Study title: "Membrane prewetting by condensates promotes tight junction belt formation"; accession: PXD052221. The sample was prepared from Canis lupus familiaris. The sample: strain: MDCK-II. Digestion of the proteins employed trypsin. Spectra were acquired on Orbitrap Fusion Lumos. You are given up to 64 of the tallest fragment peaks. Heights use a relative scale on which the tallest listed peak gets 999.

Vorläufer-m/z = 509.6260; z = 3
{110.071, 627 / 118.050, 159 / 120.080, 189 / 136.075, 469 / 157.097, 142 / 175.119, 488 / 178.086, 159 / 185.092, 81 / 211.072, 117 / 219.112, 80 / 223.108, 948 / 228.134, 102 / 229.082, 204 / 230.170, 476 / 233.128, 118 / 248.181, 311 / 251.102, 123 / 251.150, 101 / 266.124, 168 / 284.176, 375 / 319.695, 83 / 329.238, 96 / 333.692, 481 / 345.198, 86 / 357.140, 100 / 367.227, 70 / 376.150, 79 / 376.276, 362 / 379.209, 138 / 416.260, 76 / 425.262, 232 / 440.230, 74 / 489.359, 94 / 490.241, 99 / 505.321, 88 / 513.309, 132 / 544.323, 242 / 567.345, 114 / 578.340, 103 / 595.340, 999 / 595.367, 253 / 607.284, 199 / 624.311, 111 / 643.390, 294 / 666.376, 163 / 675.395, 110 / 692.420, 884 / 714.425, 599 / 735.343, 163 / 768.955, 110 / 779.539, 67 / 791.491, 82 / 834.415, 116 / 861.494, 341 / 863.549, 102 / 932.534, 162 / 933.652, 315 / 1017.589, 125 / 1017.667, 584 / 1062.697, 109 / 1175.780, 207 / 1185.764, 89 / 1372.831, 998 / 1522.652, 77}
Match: [+229.1629]-VEHAFAVQQLR
Confidence in the match: confident
Mods: a TMT 6/10/11-plex tag on the N-terminus; Chemical formula: C66[13C]4H112N19[15N]O18; Calculated mass: 1525.8568 Da; Precursor error: -0.4 ppm; Cleavages seen: 8 of 10; Source protein: Tight junction protein 1 (TJP1, O97758); Position in protein: 86-96; Protein's organism: Canis lupus; Residues whose order the peaks leave open: E2-H3, Q9-L10
Fragment annotation: {"y1": 175.12, "y3": 416.26, "y4": 544.32, "y5": 643.39, "y6": 714.43, "y7": 861.49, "y8": 932.53, "b1": 329.24, "b3": 595.34, "b4": 666.38, "b4 2+": 333.69, "a3": 567.35, "imm(H)": 110.07, "imm(F)": 120.08, "cleaved tag": 230.17}